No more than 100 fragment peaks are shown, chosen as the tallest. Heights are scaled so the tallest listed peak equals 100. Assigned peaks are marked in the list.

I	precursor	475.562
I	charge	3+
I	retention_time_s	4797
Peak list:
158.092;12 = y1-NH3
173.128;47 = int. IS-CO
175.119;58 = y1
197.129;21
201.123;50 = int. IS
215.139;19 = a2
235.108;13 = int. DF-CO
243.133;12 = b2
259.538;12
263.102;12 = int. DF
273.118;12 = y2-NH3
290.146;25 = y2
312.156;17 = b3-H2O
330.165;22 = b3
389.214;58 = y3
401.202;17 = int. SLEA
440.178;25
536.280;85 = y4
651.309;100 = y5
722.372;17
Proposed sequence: EISLEAMDFVDR - confident
Calculated mass: 1423.6653 Da
Intensity explained: 88%
Cleavages seen: 7 of 11
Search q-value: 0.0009
Precursor neutral mass: 1423.664 Da

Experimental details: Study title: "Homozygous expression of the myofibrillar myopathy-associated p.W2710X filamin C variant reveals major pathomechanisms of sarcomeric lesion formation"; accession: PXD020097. This sample is of Mus musculus origin. The sample: material: soleus muscle fiber sarcoplasm, laser-microdissected; extract: tryptic digest. Proteins were subjected to digestion with trypsin. Instrument for these spectra: Q Exactive.